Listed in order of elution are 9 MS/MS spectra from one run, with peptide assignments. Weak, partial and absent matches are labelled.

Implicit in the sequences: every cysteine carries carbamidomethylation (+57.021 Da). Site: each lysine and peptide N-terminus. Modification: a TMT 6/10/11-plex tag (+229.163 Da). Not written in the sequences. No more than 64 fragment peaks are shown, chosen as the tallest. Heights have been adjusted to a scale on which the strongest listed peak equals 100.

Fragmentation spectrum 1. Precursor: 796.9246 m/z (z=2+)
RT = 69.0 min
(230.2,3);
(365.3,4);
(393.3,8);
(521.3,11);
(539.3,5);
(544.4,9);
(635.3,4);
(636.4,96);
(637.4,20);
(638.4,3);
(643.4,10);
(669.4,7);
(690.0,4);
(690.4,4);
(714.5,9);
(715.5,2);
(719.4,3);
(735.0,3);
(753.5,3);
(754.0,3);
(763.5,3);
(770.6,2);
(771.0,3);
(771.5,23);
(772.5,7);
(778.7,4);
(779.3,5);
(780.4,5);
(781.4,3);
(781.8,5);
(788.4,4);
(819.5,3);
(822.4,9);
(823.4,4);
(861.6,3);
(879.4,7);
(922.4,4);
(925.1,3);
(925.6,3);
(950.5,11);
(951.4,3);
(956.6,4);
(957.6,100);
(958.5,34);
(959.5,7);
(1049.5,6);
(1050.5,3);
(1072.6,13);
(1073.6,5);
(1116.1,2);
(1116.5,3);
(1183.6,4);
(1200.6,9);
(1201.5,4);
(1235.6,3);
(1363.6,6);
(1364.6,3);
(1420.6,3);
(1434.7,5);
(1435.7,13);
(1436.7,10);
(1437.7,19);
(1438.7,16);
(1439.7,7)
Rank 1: YQDWGAVD[Dehydrated]AK
Estimated confidence: 90%
Source protein: Gamma-crystallin C (CRYGC, Q28088)
Peak labels:
(230.2,3) unassigned;
(365.3,4) a1;
(393.3,8) b1;
(521.3,11) b2;
(539.3,5) unassigned;
(544.4,9) y3;
(635.3,4) unassigned;
(636.4,96) b3;
(637.4,20) b3 isotope;
(638.4,3) unassigned;
(643.4,10) y4;
(669.4,7) unassigned;
(690.0,4) unassigned;
(690.4,4) unassigned;
(714.5,9) y5;
(715.5,2) y5 isotope;
(719.4,3) unassigned;
(735.0,3) unassigned;
(753.5,3) y6-H2O;
(754.0,3) unassigned;
(763.5,3) unassigned;
(770.6,2) unassigned;
(771.0,3) unassigned;
(771.5,23) y6;
(772.5,7) y6 isotope;
(778.7,4) unassigned;
(779.3,5) unassigned;
(780.4,5) unassigned;
(781.4,3) unassigned;
(781.8,5) unassigned;
(788.4,4) unassigned;
(819.5,3) unassigned;
(822.4,9) b4;
(823.4,4) b4 isotope;
(861.6,3) b5-H2O;
(879.4,7) b5;
(922.4,4) unassigned;
(925.1,3) unassigned;
(925.6,3) unassigned;
(950.5,11) b6;
(951.4,3) b6 isotope;
(956.6,4) unassigned;
(957.6,100) y7;
(958.5,34) y7 isotope;
(959.5,7) unassigned;
(1049.5,6) b7;
(1050.5,3) b7 isotope;
(1072.6,13) y8;
(1073.6,5) y8 isotope;
(1116.1,2) unassigned;
(1116.5,3) unassigned;
(1183.6,4) y9-NH3;
(1200.6,9) y9;
(1201.5,4) y9 isotope;
(1235.6,3) unassigned;
(1363.6,6) unassigned;
(1364.6,3) unassigned;
(1420.6,3) unassigned;
(1434.7,5) unassigned;
(1435.7,13) unassigned;
(1436.7,10) unassigned;
(1437.7,19) unassigned;
(1438.7,16) unassigned;
(1439.7,7) unassigned

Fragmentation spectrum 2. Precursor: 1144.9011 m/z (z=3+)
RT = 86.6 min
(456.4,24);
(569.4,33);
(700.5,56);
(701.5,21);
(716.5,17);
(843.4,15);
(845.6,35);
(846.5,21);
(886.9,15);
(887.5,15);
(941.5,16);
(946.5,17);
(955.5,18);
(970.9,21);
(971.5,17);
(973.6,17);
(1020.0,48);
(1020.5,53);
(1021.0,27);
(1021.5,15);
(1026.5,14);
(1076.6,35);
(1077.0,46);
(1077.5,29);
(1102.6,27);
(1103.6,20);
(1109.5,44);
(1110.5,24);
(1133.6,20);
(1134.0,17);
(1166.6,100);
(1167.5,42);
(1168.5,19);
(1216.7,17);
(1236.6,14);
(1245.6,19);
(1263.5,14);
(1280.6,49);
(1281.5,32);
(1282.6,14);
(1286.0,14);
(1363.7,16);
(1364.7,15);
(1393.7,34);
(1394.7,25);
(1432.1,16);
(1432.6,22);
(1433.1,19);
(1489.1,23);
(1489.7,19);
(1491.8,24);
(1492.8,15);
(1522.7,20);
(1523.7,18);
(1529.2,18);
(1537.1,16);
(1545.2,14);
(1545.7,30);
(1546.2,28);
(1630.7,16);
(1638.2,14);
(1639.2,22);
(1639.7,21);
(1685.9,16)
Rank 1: LITGASDSELRVWDIAYLQEIEDPEEPD
Estimated confidence: 70%
Could also be: something else (confidence 30%)
Peak labels:
(456.4,24) b2;
(569.4,33) unassigned;
(700.5,56) unassigned;
(701.5,21) unassigned;
(716.5,17) unassigned;
(843.4,15) unassigned;
(845.6,35) unassigned;
(846.5,21) unassigned;
(886.9,15) b14 2+;
(887.5,15) b7;
(941.5,16) unassigned;
(946.5,17) a8;
(955.5,18) unassigned;
(970.9,21) unassigned;
(971.5,17) unassigned;
(973.6,17) unassigned;
(1020.0,48) unassigned;
(1020.5,53) unassigned;
(1021.0,27) unassigned;
(1021.5,15) unassigned;
(1026.5,14) unassigned;
(1076.6,35) unassigned;
(1077.0,46) unassigned;
(1077.5,29) unassigned;
(1102.6,27) unassigned;
(1103.6,20) unassigned;
(1109.5,44) unassigned;
(1110.5,24) unassigned;
(1133.6,20) unassigned;
(1134.0,17) unassigned;
(1166.6,100) unassigned;
(1167.5,42) unassigned;
(1168.5,19) unassigned;
(1216.7,17) b10;
(1236.6,14) unassigned;
(1245.6,19) b20 2+;
(1263.5,14) unassigned;
(1280.6,49) unassigned;
(1281.5,32) unassigned;
(1282.6,14) unassigned;
(1286.0,14) unassigned;
(1363.7,16) unassigned;
(1364.7,15) unassigned;
(1393.7,34) unassigned;
(1394.7,25) unassigned;
(1432.1,16) unassigned;
(1432.6,22) unassigned;
(1433.1,19) unassigned;
(1489.1,23) y26 2+;
(1489.7,19) unassigned;
(1491.8,24) unassigned;
(1492.8,15) unassigned;
(1522.7,20) unassigned;
(1523.7,18) unassigned;
(1529.2,18) unassigned;
(1537.1,16) unassigned;
(1545.2,14) unassigned;
(1545.7,30) y27 2+;
(1546.2,28) unassigned;
(1630.7,16) unassigned;
(1638.2,14) unassigned;
(1639.2,22) unassigned;
(1639.7,21) unassigned;
(1685.9,16) unassigned

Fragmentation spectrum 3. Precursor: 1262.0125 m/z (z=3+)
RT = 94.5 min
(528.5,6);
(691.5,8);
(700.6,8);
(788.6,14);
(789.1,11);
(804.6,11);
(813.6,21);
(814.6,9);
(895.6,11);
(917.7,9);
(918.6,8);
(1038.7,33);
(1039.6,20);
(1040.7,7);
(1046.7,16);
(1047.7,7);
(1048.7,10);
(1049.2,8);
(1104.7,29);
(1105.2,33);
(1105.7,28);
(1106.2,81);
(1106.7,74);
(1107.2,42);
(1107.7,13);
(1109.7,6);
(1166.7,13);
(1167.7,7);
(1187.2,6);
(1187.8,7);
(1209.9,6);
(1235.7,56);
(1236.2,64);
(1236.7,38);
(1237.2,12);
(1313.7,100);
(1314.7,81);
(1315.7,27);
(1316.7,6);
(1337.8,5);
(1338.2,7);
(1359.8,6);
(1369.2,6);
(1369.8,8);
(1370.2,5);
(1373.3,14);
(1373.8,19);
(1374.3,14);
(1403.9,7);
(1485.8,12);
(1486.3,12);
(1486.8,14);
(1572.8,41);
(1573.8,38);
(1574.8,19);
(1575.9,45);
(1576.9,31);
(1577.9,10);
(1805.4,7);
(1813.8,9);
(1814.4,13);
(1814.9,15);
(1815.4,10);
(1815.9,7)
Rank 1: GLQYLLEKGDYKDSGDFGAPQPQVQSVR as its M+1 isotope
Estimated confidence: 75%
Could also be: something else (confidence 25%)
Peak labels:
(528.5,6) b3;
(691.5,8) b4;
(700.6,8) unassigned;
(788.6,14) b10 2+;
(789.1,11) unassigned;
(804.6,11) b5;
(813.6,21) y7;
(814.6,9) y7 isotope;
(895.6,11) unassigned;
(917.7,9) b6;
(918.6,8) unassigned;
(1038.7,33) y9;
(1039.6,20) y9 isotope;
(1040.7,7) unassigned;
(1046.7,16) b7;
(1047.7,7) b7 isotope;
(1048.7,10) b12 2+;
(1049.2,8) unassigned;
(1104.7,29) y18 2+;
(1105.2,33) unassigned;
(1105.7,28) unassigned;
(1106.2,81) b13 2+;
(1106.7,74) unassigned;
(1107.2,42) unassigned;
(1107.7,13) unassigned;
(1109.7,6) y10;
(1166.7,13) y11;
(1167.7,7) y11 isotope;
(1187.2,6) unassigned;
(1187.8,7) unassigned;
(1209.9,6) unassigned;
(1235.7,56) b16 2+;
(1236.2,64) unassigned;
(1236.7,38) unassigned;
(1237.2,12) unassigned;
(1313.7,100) y12;
(1314.7,81) y12 isotope;
(1315.7,27) unassigned;
(1316.7,6) unassigned;
(1337.8,5) b18 2+;
(1338.2,7) unassigned;
(1359.8,6) unassigned;
(1369.2,6) y21 2+;
(1369.8,8) unassigned;
(1370.2,5) unassigned;
(1373.3,14) b19 2+;
(1373.8,19) unassigned;
(1374.3,14) unassigned;
(1403.9,7) b8;
(1485.8,12) y14;
(1486.3,12) b21 2+;
(1486.8,14) unassigned;
(1572.8,41) y15;
(1573.8,38) y15 isotope;
(1574.8,19) unassigned;
(1575.9,45) b10;
(1576.9,31) b10 isotope;
(1577.9,10) unassigned;
(1805.4,7) b27 2+;
(1813.8,9) unassigned;
(1814.4,13) unassigned;
(1814.9,15) unassigned;
(1815.4,10) unassigned;
(1815.9,7) unassigned

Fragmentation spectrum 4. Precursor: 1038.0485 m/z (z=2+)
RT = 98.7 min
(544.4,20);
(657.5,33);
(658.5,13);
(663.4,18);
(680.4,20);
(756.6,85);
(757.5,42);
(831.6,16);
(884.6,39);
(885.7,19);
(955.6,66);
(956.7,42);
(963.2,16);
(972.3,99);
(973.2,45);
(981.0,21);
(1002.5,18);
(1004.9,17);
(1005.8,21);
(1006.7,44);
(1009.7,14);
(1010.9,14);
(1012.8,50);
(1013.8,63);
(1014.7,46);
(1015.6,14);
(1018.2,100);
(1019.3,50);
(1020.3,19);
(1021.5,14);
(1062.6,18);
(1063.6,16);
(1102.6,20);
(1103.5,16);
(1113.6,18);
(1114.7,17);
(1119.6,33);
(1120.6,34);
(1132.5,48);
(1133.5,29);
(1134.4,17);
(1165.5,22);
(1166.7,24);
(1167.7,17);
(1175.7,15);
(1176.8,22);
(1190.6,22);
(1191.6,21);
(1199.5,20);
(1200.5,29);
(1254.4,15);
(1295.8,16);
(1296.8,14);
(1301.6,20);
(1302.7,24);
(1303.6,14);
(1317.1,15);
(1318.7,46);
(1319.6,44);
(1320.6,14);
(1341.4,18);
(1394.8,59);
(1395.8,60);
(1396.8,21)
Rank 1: AGSVLVQAGPWVGYEQAN
Estimated confidence: 85%
Could also be: something else (confidence 15%)
Peak labels:
(544.4,20) b4;
(657.5,33) b5;
(658.5,13) b5 isotope;
(663.4,18) y6-H2O;
(680.4,20) unassigned;
(756.6,85) b6;
(757.5,42) b6 isotope;
(831.6,16) unassigned;
(884.6,39) b7;
(885.7,19) b7 isotope;
(955.6,66) b8;
(956.7,42) b8 isotope;
(963.2,16) unassigned;
(972.3,99) unassigned;
(973.2,45) unassigned;
(981.0,21) unassigned;
(1002.5,18) unassigned;
(1004.9,17) unassigned;
(1005.8,21) unassigned;
(1006.7,44) unassigned;
(1009.7,14) unassigned;
(1010.9,14) unassigned;
(1012.8,50) b9;
(1013.8,63) unassigned;
(1014.7,46) unassigned;
(1015.6,14) unassigned;
(1018.2,100) unassigned;
(1019.3,50) unassigned;
(1020.3,19) unassigned;
(1021.5,14) unassigned;
(1062.6,18) unassigned;
(1063.6,16) y9;
(1102.6,20) y10-H2O;
(1103.5,16) unassigned;
(1113.6,18) unassigned;
(1114.7,17) unassigned;
(1119.6,33) unassigned;
(1120.6,34) y10;
(1132.5,48) unassigned;
(1133.5,29) unassigned;
(1134.4,17) unassigned;
(1165.5,22) unassigned;
(1166.7,24) unassigned;
(1167.7,17) unassigned;
(1175.7,15) unassigned;
(1176.8,22) unassigned;
(1190.6,22) unassigned;
(1191.6,21) y11;
(1199.5,20) unassigned;
(1200.5,29) unassigned;
(1254.4,15) unassigned;
(1295.8,16) b11;
(1296.8,14) b11 isotope;
(1301.6,20) y12-H2O;
(1302.7,24) unassigned;
(1303.6,14) unassigned;
(1317.1,15) unassigned;
(1318.7,46) unassigned;
(1319.6,44) y12;
(1320.6,14) y12 isotope;
(1341.4,18) unassigned;
(1394.8,59) b12;
(1395.8,60) b12 isotope;
(1396.8,21) unassigned

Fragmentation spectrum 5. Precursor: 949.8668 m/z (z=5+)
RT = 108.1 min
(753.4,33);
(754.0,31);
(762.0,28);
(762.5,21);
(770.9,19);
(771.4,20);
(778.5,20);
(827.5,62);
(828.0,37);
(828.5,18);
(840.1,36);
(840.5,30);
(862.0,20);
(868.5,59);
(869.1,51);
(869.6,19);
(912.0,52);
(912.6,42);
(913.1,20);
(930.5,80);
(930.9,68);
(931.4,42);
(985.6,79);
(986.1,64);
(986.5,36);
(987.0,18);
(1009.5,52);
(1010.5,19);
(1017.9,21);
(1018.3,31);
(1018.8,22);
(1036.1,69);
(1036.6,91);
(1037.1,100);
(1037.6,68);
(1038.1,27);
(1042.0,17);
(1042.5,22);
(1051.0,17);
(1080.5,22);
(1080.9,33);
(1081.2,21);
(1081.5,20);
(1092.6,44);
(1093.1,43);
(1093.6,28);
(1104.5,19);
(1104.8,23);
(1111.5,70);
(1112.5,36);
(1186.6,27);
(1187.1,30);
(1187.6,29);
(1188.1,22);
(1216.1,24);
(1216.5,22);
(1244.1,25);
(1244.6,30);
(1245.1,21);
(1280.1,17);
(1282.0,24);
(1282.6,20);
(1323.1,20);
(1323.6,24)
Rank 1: Y[Phospho]RLPSNVDQSALSCSLSADGMLTFSGPKIPSGVDAGHSER
Estimated confidence: 80%
Could also be: something else (confidence 20%)
Peak labels:
(753.4,33) unassigned;
(754.0,31) unassigned;
(762.0,28) unassigned;
(762.5,21) unassigned;
(770.9,19) b11 2+;
(771.4,20) y7;
(778.5,20) unassigned;
(827.5,62) b12 2+;
(828.0,37) unassigned;
(828.5,18) unassigned;
(840.1,36) unassigned;
(840.5,30) unassigned;
(862.0,20) unassigned;
(868.5,59) unassigned;
(869.1,51) unassigned;
(869.6,19) unassigned;
(912.0,52) unassigned;
(912.6,42) unassigned;
(913.1,20) unassigned;
(930.5,80) unassigned;
(930.9,68) unassigned;
(931.4,42) unassigned;
(985.6,79) unassigned;
(986.1,64) unassigned;
(986.5,36) unassigned;
(987.0,18) unassigned;
(1009.5,52) unassigned;
(1010.5,19) unassigned;
(1017.9,21) unassigned;
(1018.3,31) unassigned;
(1018.8,22) unassigned;
(1036.1,69) unassigned;
(1036.6,91) unassigned;
(1037.1,100) unassigned;
(1037.6,68) unassigned;
(1038.1,27) unassigned;
(1042.0,17) unassigned;
(1042.5,22) unassigned;
(1051.0,17) b16 2+;
(1080.5,22) unassigned;
(1080.9,33) unassigned;
(1081.2,21) unassigned;
(1081.5,20) unassigned;
(1092.6,44) unassigned;
(1093.1,43) unassigned;
(1093.6,28) unassigned;
(1104.5,19) unassigned;
(1104.8,23) unassigned;
(1111.5,70) y11;
(1112.5,36) y11 isotope;
(1186.6,27) y21 2+;
(1187.1,30) unassigned;
(1187.6,29) b19 2+;
(1188.1,22) unassigned;
(1216.1,24) b20 2+;
(1216.5,22) unassigned;
(1244.1,25) y22 2+;
(1244.6,30) unassigned;
(1245.1,21) unassigned;
(1280.1,17) unassigned;
(1282.0,24) unassigned;
(1282.6,20) unassigned;
(1323.1,20) y24 2+;
(1323.6,24) unassigned

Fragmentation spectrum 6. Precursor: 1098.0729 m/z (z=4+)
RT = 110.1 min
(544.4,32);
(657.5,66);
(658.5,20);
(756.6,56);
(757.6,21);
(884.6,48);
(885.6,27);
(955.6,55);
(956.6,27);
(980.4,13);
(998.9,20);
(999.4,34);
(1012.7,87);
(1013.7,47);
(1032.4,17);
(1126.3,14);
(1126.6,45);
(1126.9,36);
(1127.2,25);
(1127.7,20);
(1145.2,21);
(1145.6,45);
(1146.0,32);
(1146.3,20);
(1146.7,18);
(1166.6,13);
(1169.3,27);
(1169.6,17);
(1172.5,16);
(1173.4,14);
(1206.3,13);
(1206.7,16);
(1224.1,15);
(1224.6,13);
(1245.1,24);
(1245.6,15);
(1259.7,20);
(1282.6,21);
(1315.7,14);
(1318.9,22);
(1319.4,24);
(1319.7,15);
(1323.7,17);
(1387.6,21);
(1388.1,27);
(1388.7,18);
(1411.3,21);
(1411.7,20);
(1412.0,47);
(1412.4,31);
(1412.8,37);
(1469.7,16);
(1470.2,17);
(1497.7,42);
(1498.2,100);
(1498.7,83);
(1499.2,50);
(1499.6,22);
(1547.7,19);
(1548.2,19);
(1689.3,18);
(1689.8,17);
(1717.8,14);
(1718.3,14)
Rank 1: AGSVLVQAGPWVGYEQAN[Deamidated]CKGEQFVFEKGEYPR
Estimated confidence: 75%
Could also be: AGSVLVQAGPWVGYEQANCKGEQ[Deamidated]FVFEKGEYPR (confidence 15%); something else (confidence 10%)
The peaks do not settle the modification site.
Peak labels (top candidate):
(544.4,32) b4;
(657.5,66) b5;
(658.5,20) b5 isotope;
(756.6,56) b6;
(757.6,21) b6 isotope;
(884.6,48) b7;
(885.6,27) b7 isotope;
(955.6,55) b8;
(956.6,27) b8 isotope;
(980.4,13) y20 3+;
(998.9,20) unassigned;
(999.4,34) y21 3+;
(1012.7,87) b9;
(1013.7,47) b9 isotope;
(1032.4,17) y22 3+;
(1126.3,14) unassigned;
(1126.6,45) y24 3+;
(1126.9,36) unassigned;
(1127.2,25) unassigned;
(1127.7,20) unassigned;
(1145.2,21) unassigned;
(1145.6,45) y25 3+;
(1146.0,32) unassigned;
(1146.3,20) unassigned;
(1146.7,18) unassigned;
(1166.6,13) y15 2+;
(1169.3,27) unassigned;
(1169.6,17) y26 3+;
(1172.5,16) unassigned;
(1173.4,14) unassigned;
(1206.3,13) unassigned;
(1206.7,16) unassigned;
(1224.1,15) y16 2+;
(1224.6,13) unassigned;
(1245.1,24) y28 3+;
(1245.6,15) unassigned;
(1259.7,20) y17 2+;
(1282.6,21) unassigned;
(1315.7,14) unassigned;
(1318.9,22) unassigned;
(1319.4,24) b30 3+;
(1319.7,15) unassigned;
(1323.7,17) y18 2+;
(1387.6,21) unassigned;
(1388.1,27) y19 2+;
(1388.7,18) unassigned;
(1411.3,21) unassigned;
(1411.7,20) unassigned;
(1412.0,47) unassigned;
(1412.4,31) unassigned;
(1412.8,37) unassigned;
(1469.7,16) unassigned;
(1470.2,17) y20 2+;
(1497.7,42) unassigned;
(1498.2,100) y21 2+;
(1498.7,83) unassigned;
(1499.2,50) unassigned;
(1499.6,22) unassigned;
(1547.7,19) y22 2+;
(1548.2,19) unassigned;
(1689.3,18) y24 2+;
(1689.8,17) unassigned;
(1717.8,14) y25 2+;
(1718.3,14) unassigned

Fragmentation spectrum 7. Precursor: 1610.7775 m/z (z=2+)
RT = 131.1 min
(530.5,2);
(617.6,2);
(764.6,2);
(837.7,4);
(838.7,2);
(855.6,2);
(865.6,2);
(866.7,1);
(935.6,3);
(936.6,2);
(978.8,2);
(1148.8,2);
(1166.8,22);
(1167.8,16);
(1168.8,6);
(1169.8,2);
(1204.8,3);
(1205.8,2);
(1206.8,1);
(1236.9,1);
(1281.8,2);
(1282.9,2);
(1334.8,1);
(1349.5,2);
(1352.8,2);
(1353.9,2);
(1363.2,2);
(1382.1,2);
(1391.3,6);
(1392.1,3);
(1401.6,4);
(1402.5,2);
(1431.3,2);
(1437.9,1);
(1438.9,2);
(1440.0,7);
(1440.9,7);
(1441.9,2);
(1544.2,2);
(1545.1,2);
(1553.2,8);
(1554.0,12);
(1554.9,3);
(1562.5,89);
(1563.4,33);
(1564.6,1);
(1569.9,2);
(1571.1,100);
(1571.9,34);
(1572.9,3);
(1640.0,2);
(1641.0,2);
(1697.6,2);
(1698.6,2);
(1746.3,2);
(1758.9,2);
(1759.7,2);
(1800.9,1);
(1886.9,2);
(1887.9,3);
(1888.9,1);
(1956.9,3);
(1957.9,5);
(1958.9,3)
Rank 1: LPS[Phospho]NVDQSALSCSLSADGMLTFSGPK
Estimated confidence: 65%
Could also be: LPSNVDQS[Phospho]ALSCSLSADGMLTFSGPK (confidence 25%)
The peaks do not settle the modification site.
Source protein: Alpha-crystallin A chain (CRYAA, P02470)
Peak labels (top candidate):
(530.5,2) y3;
(617.6,2) y4;
(764.6,2) y5;
(837.7,4) b6-H3PO4;
(838.7,2) b6-H3PO4 isotope;
(855.6,2) unassigned;
(865.6,2) y6;
(866.7,1) y6 isotope;
(935.6,3) b6;
(936.6,2) b6 isotope;
(978.8,2) y7;
(1148.8,2) y9-H2O;
(1166.8,22) y9;
(1167.8,16) y9 isotope;
(1168.8,6) unassigned;
(1169.8,2) unassigned;
(1204.8,3) b9-NH3;
(1205.8,2) b9-NH3 isotope;
(1206.8,1) unassigned;
(1236.9,1) b10-H3PO4;
(1281.8,2) y10;
(1282.9,2) y10 isotope;
(1334.8,1) unassigned;
(1349.5,2) unassigned;
(1352.8,2) y11;
(1353.9,2) y11 isotope;
(1363.2,2) unassigned;
(1382.1,2) unassigned;
(1391.3,6) unassigned;
(1392.1,3) unassigned;
(1401.6,4) unassigned;
(1402.5,2) unassigned;
(1431.3,2) unassigned;
(1437.9,1) unassigned;
(1438.9,2) unassigned;
(1440.0,7) y12;
(1440.9,7) unassigned;
(1441.9,2) unassigned;
(1544.2,2) unassigned;
(1545.1,2) unassigned;
(1553.2,8) unassigned;
(1554.0,12) a12;
(1554.9,3) unassigned;
(1562.5,89) unassigned;
(1563.4,33) unassigned;
(1564.6,1) unassigned;
(1569.9,2) unassigned;
(1571.1,100) b13-H3PO4;
(1571.9,34) b13-H3PO4 isotope;
(1572.9,3) unassigned;
(1640.0,2) unassigned;
(1641.0,2) unassigned;
(1697.6,2) unassigned;
(1698.6,2) unassigned;
(1746.3,2) unassigned;
(1758.9,2) unassigned;
(1759.7,2) unassigned;
(1800.9,1) unassigned;
(1886.9,2) y16;
(1887.9,3) y16 isotope;
(1888.9,1) unassigned;
(1956.9,3) unassigned;
(1957.9,5) unassigned;
(1958.9,3) unassigned

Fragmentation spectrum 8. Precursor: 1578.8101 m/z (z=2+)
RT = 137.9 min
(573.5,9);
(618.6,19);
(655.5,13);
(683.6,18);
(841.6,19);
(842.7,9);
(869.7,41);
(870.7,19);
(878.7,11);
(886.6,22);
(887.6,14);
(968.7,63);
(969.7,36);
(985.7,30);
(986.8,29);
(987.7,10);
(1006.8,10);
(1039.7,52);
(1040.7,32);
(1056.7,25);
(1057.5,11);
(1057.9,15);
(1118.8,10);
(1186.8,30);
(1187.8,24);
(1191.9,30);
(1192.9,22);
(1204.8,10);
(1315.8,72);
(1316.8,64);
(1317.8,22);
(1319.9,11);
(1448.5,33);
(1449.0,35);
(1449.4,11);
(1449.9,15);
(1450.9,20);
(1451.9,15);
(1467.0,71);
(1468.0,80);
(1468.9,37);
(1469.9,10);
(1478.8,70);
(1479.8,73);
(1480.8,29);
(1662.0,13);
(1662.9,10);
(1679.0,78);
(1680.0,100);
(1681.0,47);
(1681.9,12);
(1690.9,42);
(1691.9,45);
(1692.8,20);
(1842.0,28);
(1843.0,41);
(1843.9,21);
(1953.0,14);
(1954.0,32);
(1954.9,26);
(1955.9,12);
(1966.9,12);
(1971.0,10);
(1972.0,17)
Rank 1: not identified

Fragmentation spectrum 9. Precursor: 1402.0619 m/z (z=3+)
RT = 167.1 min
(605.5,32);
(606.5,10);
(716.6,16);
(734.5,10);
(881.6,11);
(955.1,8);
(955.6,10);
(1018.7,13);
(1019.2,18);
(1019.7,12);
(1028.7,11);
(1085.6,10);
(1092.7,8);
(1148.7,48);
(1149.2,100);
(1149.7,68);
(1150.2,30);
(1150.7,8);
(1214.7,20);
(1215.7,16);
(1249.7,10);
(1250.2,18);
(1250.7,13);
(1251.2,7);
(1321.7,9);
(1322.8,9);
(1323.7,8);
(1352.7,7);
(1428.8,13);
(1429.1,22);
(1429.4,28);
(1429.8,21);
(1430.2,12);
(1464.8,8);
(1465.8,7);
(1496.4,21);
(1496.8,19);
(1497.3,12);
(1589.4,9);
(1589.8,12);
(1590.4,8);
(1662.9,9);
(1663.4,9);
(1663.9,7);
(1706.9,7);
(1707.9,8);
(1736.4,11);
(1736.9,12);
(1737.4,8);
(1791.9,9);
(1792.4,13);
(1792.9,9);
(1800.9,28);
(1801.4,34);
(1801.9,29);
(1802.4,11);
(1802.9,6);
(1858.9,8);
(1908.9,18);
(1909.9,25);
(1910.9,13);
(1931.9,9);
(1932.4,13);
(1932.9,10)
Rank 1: LFDQ[Deamidated]FFGEHLLESDLFPASTSLSPFYLRPPSFLR
Estimated confidence: 85%
Could also be: something else (confidence 15%)
Source protein: Alpha-crystallin B chain (CRYAB, P02510)
Peak labels:
(605.5,32) b3;
(606.5,10) b3 isotope;
(716.6,16) y6;
(734.5,10) b4;
(881.6,11) b5;
(955.1,8) b14 2+;
(955.6,10) unassigned;
(1018.7,13) y18 2+;
(1019.2,18) unassigned;
(1019.7,12) unassigned;
(1028.7,11) b6;
(1085.6,10) b7;
(1092.7,8) unassigned;
(1148.7,48) y9;
(1149.2,100) unassigned;
(1149.7,68) unassigned;
(1150.2,30) unassigned;
(1150.7,8) unassigned;
(1214.7,20) b8;
(1215.7,16) b8 isotope;
(1249.7,10) y22 2+;
(1250.2,18) unassigned;
(1250.7,13) unassigned;
(1251.2,7) unassigned;
(1321.7,9) unassigned;
(1322.8,9) unassigned;
(1323.7,8) unassigned;
(1352.7,7) unassigned;
(1428.8,13) unassigned;
(1429.1,22) unassigned;
(1429.4,28) unassigned;
(1429.8,21) unassigned;
(1430.2,12) unassigned;
(1464.8,8) b10;
(1465.8,7) b10 isotope;
(1496.4,21) unassigned;
(1496.8,19) unassigned;
(1497.3,12) unassigned;
(1589.4,9) unassigned;
(1589.8,12) unassigned;
(1590.4,8) unassigned;
(1662.9,9) unassigned;
(1663.4,9) unassigned;
(1663.9,7) unassigned;
(1706.9,7) b12;
(1707.9,8) b12 isotope;
(1736.4,11) unassigned;
(1736.9,12) unassigned;
(1737.4,8) unassigned;
(1791.9,9) unassigned;
(1792.4,13) unassigned;
(1792.9,9) unassigned;
(1800.9,28) y31 2+;
(1801.4,34) unassigned;
(1801.9,29) unassigned;
(1802.4,11) unassigned;
(1802.9,6) unassigned;
(1858.9,8) unassigned;
(1908.9,18) b14;
(1909.9,25) b14 isotope;
(1910.9,13) unassigned;
(1931.9,9) y33 2+;
(1932.4,13) unassigned;
(1932.9,10) unassigned

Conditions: Species listed for the study: Homo sapiens and Bos taurus. The proteins were cleaved with trypsin. Measured on Orbitrap Fusion Lumos (CID). MS2 resolution: low (0.5 m/z tolerance).